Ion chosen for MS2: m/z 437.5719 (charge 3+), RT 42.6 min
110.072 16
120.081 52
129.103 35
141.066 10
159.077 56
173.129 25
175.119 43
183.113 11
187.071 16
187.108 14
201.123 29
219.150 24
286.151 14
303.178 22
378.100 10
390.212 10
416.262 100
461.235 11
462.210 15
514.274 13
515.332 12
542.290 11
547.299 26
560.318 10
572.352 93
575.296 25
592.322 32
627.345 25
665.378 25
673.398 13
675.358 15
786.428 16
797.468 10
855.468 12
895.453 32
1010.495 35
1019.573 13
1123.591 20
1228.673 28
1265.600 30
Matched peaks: 110.072 (immonium H) | 175.119 (y1) | 286.151 (y2-NH3) | 303.178 (y2) | 416.262 (y3) | 462.210 (b5-NH3) | 515.332 (y4) | 542.290 (y10²⁺) | 572.352 (y5) | 575.296 (b6-NH3) | 592.322 (b6) | 675.358 (b7-CH4SO) | 895.453 (b9) | 1019.573 (y10-CH4SO)
Sequence: QVHGGLM(+15.99)GVIQR (very high)
Precursor error: +1.1 ppm | Intensity explained: 44% | Protein: Glycerol-3-phosphate acyltransferase 4 (GPAT4, Q86UL3) | Protein's organism: Homo sapiens | Measured neutral mass: 1309.694 Da

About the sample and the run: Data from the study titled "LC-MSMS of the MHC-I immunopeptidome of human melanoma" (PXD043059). The biological material was derived from Homo sapiens. Sample conditions: extract: MHC class I immunoprecipitated peptides. The peptides went into the measurement without being digested by a protease. Mass spectrometer: orbitrap.